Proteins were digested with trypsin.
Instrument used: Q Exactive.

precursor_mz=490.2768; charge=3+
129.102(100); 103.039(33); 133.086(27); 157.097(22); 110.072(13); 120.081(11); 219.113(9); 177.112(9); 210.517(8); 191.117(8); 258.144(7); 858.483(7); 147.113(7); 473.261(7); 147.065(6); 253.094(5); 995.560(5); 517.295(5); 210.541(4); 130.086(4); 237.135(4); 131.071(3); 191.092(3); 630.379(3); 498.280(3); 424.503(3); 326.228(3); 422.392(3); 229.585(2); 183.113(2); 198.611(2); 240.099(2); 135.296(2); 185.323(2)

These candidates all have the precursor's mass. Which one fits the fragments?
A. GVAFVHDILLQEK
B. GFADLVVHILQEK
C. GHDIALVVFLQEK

It's A: GVAFVHDILLQEK. Matched b and y ions stand at 7 for A, 3 for B and 2 for C.

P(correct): 0.99
Ion assignments:
* 110.072 = imm H
* 120.081 = imm F
* 129.102 = a2
* 130.086 = y1-NH3
* 147.113 = y1
* 157.097 = b2
* 191.117 = AF-CO internal
* 219.113 = AF internal
* 237.135 = VH internal
* 253.094 = HD internal
* 258.144 = y2-H2O
* 498.280 = y8++
* 517.295 = y4
* 630.379 = y5
* 858.483 = y7
* 995.560 = y8